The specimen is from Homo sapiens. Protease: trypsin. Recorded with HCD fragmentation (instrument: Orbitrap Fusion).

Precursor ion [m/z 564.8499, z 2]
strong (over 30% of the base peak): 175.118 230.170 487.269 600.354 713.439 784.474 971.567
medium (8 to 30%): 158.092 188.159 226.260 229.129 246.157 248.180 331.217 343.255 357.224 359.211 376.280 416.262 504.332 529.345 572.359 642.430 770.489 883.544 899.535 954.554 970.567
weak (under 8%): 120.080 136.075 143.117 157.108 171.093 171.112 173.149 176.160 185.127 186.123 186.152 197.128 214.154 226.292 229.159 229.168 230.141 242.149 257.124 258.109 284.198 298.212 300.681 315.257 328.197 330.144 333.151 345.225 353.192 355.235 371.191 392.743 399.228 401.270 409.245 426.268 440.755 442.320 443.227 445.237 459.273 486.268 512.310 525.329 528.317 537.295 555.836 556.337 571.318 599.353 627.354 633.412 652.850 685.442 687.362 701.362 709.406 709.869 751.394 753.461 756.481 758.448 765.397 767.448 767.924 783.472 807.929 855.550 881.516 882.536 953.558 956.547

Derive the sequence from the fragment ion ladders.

The 2+ precursor ion, m/z 564.8499, has neutral mass 1127.685 Da.

y ions in order from the C-terminus, measured from water plus a proton (19.018):
y1 175.118: +156.100 = R
y2 246.157: +71.039 = A
y3 345.225: +99.068 = V
y4 416.262: +71.037 = A
y5 529.345: +113.083 = L/I
y6 642.430: +113.085 = L/I
y7 770.489: +128.059 = Q
Step from the final y ion to the whole peptide (MH+): 358.20 = E with the terminal +229.16

b series, N-terminal end first, starting from the mass of a proton (1.007):
b1 359.211: +358.204 = E with the terminal +229.16
b2 487.269: +128.058 = Q
b3 600.354: +113.085 = L/I
b4 713.439: +113.085 = L/I
b5 784.474: +71.035 = A
b6 883.544: +99.070 = V
From the final b ion to the full peptide (MH+, water subtracted): 227.14 = maybe A + R, or L/I + N, or Q + V; order not shown

Answer: the peptide is (tmt)-EQILAVAR, with calculated mass 1127.687 Da. Caveat: nothing in these steps tells L from I.

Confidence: 99%
Fragment assignments: 175.12 is y1 | 784.47 is b5 | 230.17 is tag ion | 600.35 is b3 | 713.44 is b4 | 487.27 is b2 | 359.21 is b1 | 770.49 is y7 | 158.09 is y1-NH3 | 229.13 is y2-NH3 | 883.54 is b6 | 529.35 is y5 | 331.22 is a1 | 572.36 is a3 | 246.16 is y2 | 416.26 is y4 | 642.43 is y6 | 143.12 is int. AV-CO | 171.11 is int. AV | 242.15 is int. QI | 556.34 is prec-NH3^2 | 328.20 is y3-NH3 | 459.27 is a2 | 426.27 is int. QILA | 756.48 is a5 | 298.21 is int. ILA | 214.15 is int. QI-CO | 355.24 is int. QIL | 157.11 is y1-H2O | 345.23 is y3 | 855.55 is a6 | 753.46 is y7-NH3 | 685.44 is a4 | 185.13 is int. LA | 767.45 is b5-NH3 | 284.20 is int. LAV